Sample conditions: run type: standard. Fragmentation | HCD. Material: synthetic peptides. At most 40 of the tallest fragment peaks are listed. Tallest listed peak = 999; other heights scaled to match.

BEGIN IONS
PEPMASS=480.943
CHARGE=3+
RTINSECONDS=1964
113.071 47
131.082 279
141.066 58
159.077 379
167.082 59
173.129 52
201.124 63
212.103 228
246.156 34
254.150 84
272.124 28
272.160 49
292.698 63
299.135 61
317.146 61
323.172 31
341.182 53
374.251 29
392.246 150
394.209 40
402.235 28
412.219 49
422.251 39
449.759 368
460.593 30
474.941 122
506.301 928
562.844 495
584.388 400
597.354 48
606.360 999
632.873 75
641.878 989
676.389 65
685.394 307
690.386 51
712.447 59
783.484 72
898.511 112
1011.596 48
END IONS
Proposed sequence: ASASLLDAQPLKAR 0.99
Chemical formula: C62H109N19O20 | Share of listed intensity explained: 94% | Bond coverage: 11 of 13 | Residues whose order the peaks leave open: P10-L11, A13-R14
Fragment annotation: 606.360 -> y11(2+), 641.878 -> y12(2+), 506.301 -> y9(2+), 562.844 -> y10(2+), 584.388 -> y5, 159.077 -> b2, 449.759 -> y8(2+), 685.394 -> y13(2+), 131.082 -> a2, 212.103 -> b3-H2O, 392.246 -> y7(2+), 474.941 -> prec-H2O(3+), 898.511 -> y8, 254.150 -> int. ASL-H2O, 632.873 -> y12-H2O(2+), 783.484 -> y7, 676.389 -> y13-H2O(2+), 201.124 -> int. SL, 292.698 -> y5(2+), 299.135 -> b4-H2O, 317.146 -> b4, 712.447 -> y6, 141.066 -> b2-H2O, 173.129 -> int. SL-CO, 272.160 -> int. ASL, 412.219 -> b5-H2O, 1011.596 -> y9, 597.354 -> y11-H2O(2+), 246.156 -> y2, 374.251 -> y3